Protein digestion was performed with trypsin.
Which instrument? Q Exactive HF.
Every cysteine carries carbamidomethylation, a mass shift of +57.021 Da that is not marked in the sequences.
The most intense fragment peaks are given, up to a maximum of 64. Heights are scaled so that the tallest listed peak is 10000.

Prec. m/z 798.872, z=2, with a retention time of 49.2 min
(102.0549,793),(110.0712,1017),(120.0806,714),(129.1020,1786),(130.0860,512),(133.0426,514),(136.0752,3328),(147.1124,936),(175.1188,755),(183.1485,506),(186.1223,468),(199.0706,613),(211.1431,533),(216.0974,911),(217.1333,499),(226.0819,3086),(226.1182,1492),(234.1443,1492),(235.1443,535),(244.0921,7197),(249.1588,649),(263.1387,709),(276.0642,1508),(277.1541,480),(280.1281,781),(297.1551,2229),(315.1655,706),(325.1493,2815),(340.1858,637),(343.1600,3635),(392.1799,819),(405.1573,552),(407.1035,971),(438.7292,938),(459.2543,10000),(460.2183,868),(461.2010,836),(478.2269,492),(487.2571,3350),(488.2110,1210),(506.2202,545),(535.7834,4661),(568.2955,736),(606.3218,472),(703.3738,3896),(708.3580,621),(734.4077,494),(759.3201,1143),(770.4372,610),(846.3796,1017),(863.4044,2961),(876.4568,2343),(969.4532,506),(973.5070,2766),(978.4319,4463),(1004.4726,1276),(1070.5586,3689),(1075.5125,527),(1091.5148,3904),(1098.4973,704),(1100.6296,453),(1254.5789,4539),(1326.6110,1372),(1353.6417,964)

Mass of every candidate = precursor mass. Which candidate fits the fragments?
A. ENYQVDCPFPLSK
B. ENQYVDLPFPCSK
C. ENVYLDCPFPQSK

Answer: C (ENVYLDCPFPQSK). For the b and y ions, the match counts are 4 for A, 4 for B and 13 for C.

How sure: high, 99%
Peak identities: 102.0549 (a1), 120.0806 (imm. F), 129.1020 (y1-H2O), 130.0860 (y1-NH3), 133.0426 (imm. C(cam)), 136.0752 (imm. Y), 147.1124 (y1), 216.0974 (a2), 226.0819 (b2-H2O), 226.1182 (int(PQ)), 234.1443 (y2), 235.1443 (int(VY-CO)), 244.0921 (b2), 249.1588 (int(YL-CO)), 263.1387 (int(VY)), 276.0642 (int(DC)), 277.1541 (int(YL)), 315.1655 (a3), 325.1493 (b3-H2O), 343.1600 (b3), 392.1799 (int(YLD)), 405.1573 (int(CPF)), 459.2543 (y4), 460.2183 (int(FPQS)), 478.2269 (a4), 488.2110 (b4-H2O), 506.2202 (b4), 606.3218 (y5), 703.3738 (y6), 846.3796 (y7-NH3), 863.4044 (y7), 978.4319 (y8), 1091.5148 (y9), 1254.5789 (y10), 1353.6417 (y11)